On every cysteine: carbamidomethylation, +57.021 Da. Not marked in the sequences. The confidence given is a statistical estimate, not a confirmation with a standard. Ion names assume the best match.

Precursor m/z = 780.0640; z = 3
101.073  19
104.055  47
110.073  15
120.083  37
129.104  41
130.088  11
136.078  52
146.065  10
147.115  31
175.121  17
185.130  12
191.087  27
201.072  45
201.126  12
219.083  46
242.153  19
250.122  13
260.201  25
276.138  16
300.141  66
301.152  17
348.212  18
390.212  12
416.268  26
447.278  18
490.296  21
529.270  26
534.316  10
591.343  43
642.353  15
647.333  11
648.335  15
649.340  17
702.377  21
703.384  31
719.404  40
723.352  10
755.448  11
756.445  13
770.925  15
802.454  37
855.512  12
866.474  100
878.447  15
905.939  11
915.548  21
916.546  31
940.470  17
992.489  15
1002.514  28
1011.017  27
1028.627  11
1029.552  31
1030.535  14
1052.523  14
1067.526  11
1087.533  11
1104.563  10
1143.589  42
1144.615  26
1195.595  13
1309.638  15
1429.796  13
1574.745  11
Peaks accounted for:
147.115 → y1
260.201 → y2
490.296 → y4
591.343 → y5
719.404 → y6
866.474 → y7
1143.589 → y9
1574.745 → y13
905.939 → y15++
1011.017 → y17++
219.083 → b2
1067.526 → b10
1195.595 → b11
1309.638 → b12
129.104 → y1-H2O
130.088 → y1-NH3
702.377 → y6-NH3
201.072 → b2-H2O
300.141 → b3-H2O
1087.533 → b19-H2O++
191.087 → a2
276.138 → FQ internal
447.278 → VPIH internal
649.340 → PIHVSD internal
101.073 → immonium Q
104.055 → immonium M
110.073 → immonium H
120.083 → immonium F
136.078 → immonium Y
Hits:
* MSVPIHVSDTQNYFQTTEIK (confidence 99%)
Mods: none; Chemical formula: C103H160N26O34S; Precursor error: +16.7 ppm; Matched intensity: 59%; Cleavages seen: 13 of 19; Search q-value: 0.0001; Source protein: ATP-dependent helicase/nuclease subunit A (addA, A0AAW9JRN0); Position in protein: 618-637; Neutral mass: 2337.170 Da; Order not shown by the fragments: M1-S2, P4-I5, H6-V7, S8-T10, T17-E18
Another precursor seems to contribute: KGDLDILVATDVAAR [z=2] - y1 175.121, b3 301.152, y4 416.268, b5 529.270, b6 642.353, y7 703.384, y8 802.454, y10 1028.627

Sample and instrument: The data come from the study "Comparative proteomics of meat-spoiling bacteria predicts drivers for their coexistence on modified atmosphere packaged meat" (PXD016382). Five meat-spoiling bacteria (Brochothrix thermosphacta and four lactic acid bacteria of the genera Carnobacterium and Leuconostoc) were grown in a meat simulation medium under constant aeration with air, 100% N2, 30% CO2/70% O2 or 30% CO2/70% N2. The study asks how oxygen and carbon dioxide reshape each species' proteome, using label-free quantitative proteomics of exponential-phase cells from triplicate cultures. Conditions of this sample: material: bacterial cells; medium: meat simulation medium; time: exponential growth phase. Peptides were generated by digestion with trypsin. Fragment spectra were generated by HCD and measured on Q Exactive HF-X.